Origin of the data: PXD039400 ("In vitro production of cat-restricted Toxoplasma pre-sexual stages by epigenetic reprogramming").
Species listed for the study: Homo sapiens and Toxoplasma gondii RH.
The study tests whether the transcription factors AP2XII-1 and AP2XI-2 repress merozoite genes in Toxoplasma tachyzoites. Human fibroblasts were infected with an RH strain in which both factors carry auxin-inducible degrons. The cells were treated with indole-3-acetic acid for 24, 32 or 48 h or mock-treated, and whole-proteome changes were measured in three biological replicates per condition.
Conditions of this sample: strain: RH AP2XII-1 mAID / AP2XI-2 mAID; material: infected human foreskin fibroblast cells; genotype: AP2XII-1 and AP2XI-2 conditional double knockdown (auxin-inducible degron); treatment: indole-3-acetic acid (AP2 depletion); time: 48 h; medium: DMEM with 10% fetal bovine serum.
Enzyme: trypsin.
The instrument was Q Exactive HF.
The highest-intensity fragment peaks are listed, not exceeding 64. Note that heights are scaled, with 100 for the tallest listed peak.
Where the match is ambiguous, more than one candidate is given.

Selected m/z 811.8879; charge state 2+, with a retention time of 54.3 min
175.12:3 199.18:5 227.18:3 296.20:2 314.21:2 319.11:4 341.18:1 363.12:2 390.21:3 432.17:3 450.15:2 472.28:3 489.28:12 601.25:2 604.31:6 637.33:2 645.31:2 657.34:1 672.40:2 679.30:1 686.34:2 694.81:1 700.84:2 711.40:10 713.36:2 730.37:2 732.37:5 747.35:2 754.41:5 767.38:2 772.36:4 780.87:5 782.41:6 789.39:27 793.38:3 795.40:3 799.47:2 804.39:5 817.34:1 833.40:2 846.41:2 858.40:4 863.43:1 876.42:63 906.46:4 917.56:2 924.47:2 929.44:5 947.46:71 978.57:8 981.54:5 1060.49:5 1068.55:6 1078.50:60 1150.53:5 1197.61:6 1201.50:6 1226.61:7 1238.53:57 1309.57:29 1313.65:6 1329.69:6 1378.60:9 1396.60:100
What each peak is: 175.12 is y1 +R, 390.21 is y3 +NT, 489.28 is y4 +V, 604.31 is y5 +D, 732.37 is y6 +Q, 789.39 is y7 +G, 876.42 is y8 +S, 947.46 is y9 +A, 1078.50 is y10 +M, 1238.53 is y11 +C[Carbamidomethyl], 1309.57 is y12 +A, 1396.60 is y13 +S, 227.18 is b2 +II, 314.21 is b3 +S, 747.35 is b7, 772.36 is y7-17, 858.40 is y8-18, 1060.49 is y10-18, 296.20 is b3-18, 199.18 is a2, 319.11 is internal-SAC[Carbamidomethyl], 363.12 is internal-AC[Carbamidomethyl]M, 450.15 is internal-SAC[Carbamidomethyl]M
Proposed peptides:
* IISAC[Carbamidomethyl]MASGQDVNTR, very high, 99%
Mods: carbamidomethylation on C5; Error: +3.7 ppm; Intensity explained: 75%; Source protein: HEAT repeat-containing protein (BN1205_026320, B6KJ39); Species: Toxoplasma gondii; Order not shown by the fragments: N13-T14